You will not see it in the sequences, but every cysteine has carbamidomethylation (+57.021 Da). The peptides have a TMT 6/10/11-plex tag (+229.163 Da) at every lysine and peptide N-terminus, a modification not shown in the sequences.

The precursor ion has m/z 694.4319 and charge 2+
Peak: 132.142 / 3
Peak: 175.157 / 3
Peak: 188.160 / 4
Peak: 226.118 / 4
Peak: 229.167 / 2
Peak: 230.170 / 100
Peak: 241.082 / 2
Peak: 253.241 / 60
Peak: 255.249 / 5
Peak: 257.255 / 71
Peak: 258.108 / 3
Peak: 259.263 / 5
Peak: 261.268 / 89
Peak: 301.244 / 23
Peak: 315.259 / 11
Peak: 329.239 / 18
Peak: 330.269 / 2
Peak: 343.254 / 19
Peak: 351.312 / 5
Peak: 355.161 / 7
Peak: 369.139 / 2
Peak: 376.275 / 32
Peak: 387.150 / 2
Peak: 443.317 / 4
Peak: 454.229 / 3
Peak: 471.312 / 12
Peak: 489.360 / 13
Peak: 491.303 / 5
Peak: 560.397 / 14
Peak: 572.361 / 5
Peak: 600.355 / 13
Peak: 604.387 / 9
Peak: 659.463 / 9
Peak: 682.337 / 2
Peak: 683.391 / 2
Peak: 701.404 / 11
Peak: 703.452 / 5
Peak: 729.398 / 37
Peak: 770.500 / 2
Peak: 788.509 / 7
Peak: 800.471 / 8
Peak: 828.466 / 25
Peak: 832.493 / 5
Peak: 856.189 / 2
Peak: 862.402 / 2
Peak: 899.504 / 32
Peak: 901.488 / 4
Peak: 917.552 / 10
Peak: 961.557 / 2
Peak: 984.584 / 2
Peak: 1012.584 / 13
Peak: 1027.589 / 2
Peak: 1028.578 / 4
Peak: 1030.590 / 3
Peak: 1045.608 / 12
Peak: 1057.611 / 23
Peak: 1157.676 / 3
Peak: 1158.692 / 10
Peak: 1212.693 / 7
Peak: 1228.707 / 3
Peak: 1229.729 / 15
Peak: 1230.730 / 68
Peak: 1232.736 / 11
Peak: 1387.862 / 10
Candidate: LQEEVALK (secure)
Mods: only the fixed ones
Calculated monoisotopic mass: 1386.8488 Da
Error: +0.3 ppm
Explained intensity: 46%
From protein: Serine/threonine-protein phosphatase (MGAL_10B038442, A0A8B6EP96)
Taxon: Mytilus galloprovincialis
Measured neutral mass: 1386.849 Da
Residues whose order the peaks leave open: none
Peak assignments: 230.170 [cleaved tag]; 315.259 [a1]; 343.254 [b1]; 369.139 [int. QEE-H2O]; 376.275 [y1]; 387.150 [int. QEE]; 443.317 [a2]; 471.312 [b2]; 489.360 [y2]; 560.397 [y3]; 572.361 [a3]; 600.355 [b3]; 659.463 [y4]; 701.404 [a4]; 729.398 [b4]; 770.500 [y5-H2O]; 788.509 [y5]; 800.471 [a5]; 828.466 [b5]; 899.504 [b6]; 917.552 [y6]; 1012.584 [b7]; 1027.589 [y7-H2O]; 1028.578 [y7-NH3]; 1045.608 [y7]; 1387.862 [precursor]

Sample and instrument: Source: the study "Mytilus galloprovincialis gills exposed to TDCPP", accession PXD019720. The material is from Mytilus galloprovincialis. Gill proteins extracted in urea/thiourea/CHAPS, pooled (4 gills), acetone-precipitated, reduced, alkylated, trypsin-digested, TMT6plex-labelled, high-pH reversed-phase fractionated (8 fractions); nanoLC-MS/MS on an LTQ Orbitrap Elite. Conditions of this sample: run type: fraction series; material: gills; mixed conditions: control, solvent control (acetone) and TDCPP 10 µg/L at 7 and 28 days; extract: high pH reversed-phase peptide fraction; fraction: fraction 4. The protein sample was treated with trypsin for digestion. Spectra were acquired on LTQ Orbitrap Elite.